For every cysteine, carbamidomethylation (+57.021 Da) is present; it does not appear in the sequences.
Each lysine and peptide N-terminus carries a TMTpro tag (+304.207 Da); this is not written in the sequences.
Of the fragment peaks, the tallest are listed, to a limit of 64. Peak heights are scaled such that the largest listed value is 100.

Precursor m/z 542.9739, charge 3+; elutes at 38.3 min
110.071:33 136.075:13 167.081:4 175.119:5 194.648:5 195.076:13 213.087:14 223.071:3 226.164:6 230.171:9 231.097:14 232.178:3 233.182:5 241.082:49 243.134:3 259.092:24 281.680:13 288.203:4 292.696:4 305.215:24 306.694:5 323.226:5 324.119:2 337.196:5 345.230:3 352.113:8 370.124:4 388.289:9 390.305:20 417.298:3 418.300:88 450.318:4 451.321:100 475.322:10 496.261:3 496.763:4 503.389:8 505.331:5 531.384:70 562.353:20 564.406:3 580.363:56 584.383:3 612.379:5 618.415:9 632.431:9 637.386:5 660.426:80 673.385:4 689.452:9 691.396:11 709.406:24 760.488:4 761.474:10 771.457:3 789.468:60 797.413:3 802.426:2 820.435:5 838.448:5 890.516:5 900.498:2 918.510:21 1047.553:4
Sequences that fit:
- LIEEEEEK (confidence 0.90)
- LLEEEEEK (confidence 0.05)
These differ only by I and L, which have the same mass.
Mods: only the fixed ones
Monoisotopic mass: 1625.9009 Da
Bond coverage: 7 of 7
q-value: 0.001
Measured neutral mass: 1625.900 Da
Labelled peaks under the best match:
110.071 33 unknown
136.075 13 unknown
167.081 4 unknown
175.119 5 unknown
194.648 5 unknown
195.076 13 unknown
213.087 14 unknown
223.071 3 unknown
226.164 6 y1(2+)
230.171 9 unknown
231.097 14 int EE-28
232.178 3 unknown
233.182 5 unknown
241.082 49 int EE-18
243.134 3 int IE
259.092 24 int EE
281.680 13 y2-18(2+)
288.203 4 unknown
292.696 4 unknown
305.215 24 intact tag
306.694 5 unknown
323.226 5 unknown
324.119 2 unknown
337.196 5 unknown
345.230 3 unknown
352.113 8 unknown
370.124 4 unknown
388.289 9 unknown
390.305 20 a1
417.298 3 unknown
418.300 88 b1
450.318 4 unknown
451.321 100 y1
475.322 10 unknown
496.261 3 unknown
496.763 4 unknown
503.389 8 a2
505.331 5 unknown
531.384 70 b2
562.353 20 y2-18
564.406 3 unknown
580.363 56 y2
584.383 3 unknown
612.379 5 unknown
618.415 9 unknown
632.431 9 a3
637.386 5 unknown
660.426 80 b3
673.385 4 unknown
689.452 9 unknown
691.396 11 y3-18
709.406 24 y3
760.488 4 unknown
761.474 10 a4
771.457 3 b4-18
789.468 60 b4
797.413 3 unknown
802.426 2 unknown
820.435 5 y4-18
838.448 5 y4
890.516 5 a5
900.498 2 b5-18
918.510 21 b5
1047.553 4 b6

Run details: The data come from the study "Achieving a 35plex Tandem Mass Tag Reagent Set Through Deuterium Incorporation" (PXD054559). Sample from Homo sapiens. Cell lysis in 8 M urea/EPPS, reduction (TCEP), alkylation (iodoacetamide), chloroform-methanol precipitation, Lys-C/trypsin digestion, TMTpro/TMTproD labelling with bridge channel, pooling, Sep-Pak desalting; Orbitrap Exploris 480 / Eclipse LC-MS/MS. Experimental condition: material: cells. The digesting enzyme was trypsin. Fragmented by HCD.